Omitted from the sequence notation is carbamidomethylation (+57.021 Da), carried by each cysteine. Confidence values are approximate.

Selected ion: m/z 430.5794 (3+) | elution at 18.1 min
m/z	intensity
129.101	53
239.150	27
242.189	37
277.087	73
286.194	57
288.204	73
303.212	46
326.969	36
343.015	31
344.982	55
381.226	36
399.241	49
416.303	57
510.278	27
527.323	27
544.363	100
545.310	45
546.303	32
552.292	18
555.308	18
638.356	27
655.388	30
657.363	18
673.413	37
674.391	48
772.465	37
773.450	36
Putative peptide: LKM(ox)EVEQLRK
Certainty: very strong, 99%
Other possibilities: -
Modifications: oxidation on M3
Molecular formula: C55H100N16O17S
Precursor mass error: -0.7 ppm
Share of listed intensity explained: 42%
Bonds covered: 6 of 9
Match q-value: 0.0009
Protein match: Guanine nucleotide-binding protein G(I)/G(S)/G(O) subunit gamma-11 (Gng11, P61953)
Location: 15-24
Organism: Mus musculus
Order taken from the database: L1-K2, M3-E4, R9-K10
Fragment annotation:
544.36 → y4
286.19 → y2-NH3
416.30 → y3
129.10 → y1-H2O
303.21 → y2
242.19 → b2
673.41 → y5
772.47 → y6
655.39 → y5-H2O
527.32 → y4-NH3

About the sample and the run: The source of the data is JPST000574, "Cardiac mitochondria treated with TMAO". Sample from Mus musculus. Conditions of this sample: run type: fraction series; material: cardiac mitochondria; extract: SDS-PAGE in-gel tryptic digest. The digestion used trypsin. Note that the instrument was TripleTOF 5600.